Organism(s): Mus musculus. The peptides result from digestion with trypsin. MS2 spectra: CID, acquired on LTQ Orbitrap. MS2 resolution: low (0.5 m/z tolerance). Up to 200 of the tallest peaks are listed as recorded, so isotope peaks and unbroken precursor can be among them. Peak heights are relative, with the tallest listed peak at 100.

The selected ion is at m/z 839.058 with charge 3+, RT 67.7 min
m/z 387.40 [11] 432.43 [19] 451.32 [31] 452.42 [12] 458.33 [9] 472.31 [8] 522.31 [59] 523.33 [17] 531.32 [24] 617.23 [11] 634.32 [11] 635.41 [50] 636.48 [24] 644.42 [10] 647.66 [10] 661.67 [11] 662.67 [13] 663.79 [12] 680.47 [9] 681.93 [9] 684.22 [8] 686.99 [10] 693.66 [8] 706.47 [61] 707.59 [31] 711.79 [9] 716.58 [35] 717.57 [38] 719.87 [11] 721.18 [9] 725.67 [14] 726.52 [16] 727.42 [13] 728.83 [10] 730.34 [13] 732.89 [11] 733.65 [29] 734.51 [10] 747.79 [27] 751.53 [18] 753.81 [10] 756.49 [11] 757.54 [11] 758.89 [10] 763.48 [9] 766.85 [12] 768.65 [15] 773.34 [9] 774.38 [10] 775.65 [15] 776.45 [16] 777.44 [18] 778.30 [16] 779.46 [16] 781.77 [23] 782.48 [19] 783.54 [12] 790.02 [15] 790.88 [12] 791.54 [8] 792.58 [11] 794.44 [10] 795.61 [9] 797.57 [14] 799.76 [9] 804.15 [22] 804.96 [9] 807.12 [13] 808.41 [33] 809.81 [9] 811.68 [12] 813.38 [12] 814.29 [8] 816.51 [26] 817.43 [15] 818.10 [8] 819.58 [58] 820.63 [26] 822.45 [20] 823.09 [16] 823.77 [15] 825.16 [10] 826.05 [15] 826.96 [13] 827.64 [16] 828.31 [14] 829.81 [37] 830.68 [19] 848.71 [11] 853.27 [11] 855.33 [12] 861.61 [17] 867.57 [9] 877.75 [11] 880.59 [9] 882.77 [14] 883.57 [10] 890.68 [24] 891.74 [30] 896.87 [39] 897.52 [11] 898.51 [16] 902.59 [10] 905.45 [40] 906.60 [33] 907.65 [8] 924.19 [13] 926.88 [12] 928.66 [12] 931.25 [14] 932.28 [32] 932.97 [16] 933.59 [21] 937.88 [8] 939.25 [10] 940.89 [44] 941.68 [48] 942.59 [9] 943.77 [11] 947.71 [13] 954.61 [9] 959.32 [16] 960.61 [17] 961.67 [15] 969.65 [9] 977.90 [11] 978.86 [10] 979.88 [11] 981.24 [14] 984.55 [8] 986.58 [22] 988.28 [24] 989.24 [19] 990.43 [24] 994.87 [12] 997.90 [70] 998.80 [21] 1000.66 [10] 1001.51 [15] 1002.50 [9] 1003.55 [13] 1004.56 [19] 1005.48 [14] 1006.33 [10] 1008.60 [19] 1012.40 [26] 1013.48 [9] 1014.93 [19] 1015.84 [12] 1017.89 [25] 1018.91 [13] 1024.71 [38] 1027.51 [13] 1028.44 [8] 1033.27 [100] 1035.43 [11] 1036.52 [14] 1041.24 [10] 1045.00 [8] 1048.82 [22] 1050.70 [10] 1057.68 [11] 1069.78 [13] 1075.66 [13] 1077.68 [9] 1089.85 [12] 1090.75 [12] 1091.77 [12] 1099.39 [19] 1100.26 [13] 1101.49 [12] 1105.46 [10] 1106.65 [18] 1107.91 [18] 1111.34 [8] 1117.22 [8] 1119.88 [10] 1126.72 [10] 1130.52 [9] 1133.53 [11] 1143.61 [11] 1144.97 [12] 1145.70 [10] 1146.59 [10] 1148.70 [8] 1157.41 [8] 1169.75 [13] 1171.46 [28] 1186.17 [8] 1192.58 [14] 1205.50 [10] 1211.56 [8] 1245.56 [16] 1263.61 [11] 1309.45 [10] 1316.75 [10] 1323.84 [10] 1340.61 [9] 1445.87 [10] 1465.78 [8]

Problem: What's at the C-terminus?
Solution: R, arginine.

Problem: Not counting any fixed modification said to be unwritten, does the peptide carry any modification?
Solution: Yes, it has carbamidomethylation on C8 and oxidation on M20.

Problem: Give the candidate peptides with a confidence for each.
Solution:
- EGMTKDEC[Carbamidomethyl]LQFTANALALAM[Oxidation]ER - very high

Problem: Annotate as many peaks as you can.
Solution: 451.32 y3+, 452.42 y3+ 13C, 522.31 y4+, 523.33 y4+ 13C, 635.41 y5+, 636.48 y5+ 13C, 662.67 y12++, 706.47 y6+, 707.59 y6+ 13C, 726.52 y13++, 756.49 b13++, 791.54 b7+, 819.58 y7+, 820.63 y7+ 13C, 905.45 b16++, 940.89 b17++, 997.90 b18++, 1004.56 y9+, 1005.48 y9+ 13C, 1033.27 b19++, 1075.66 y10+, 1106.65 b20++, 1192.58 b10+, 1323.84 y12+

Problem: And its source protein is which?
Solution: Proteasome subunit beta type-6 (Psmb6, Q60692), residues 178 to 199.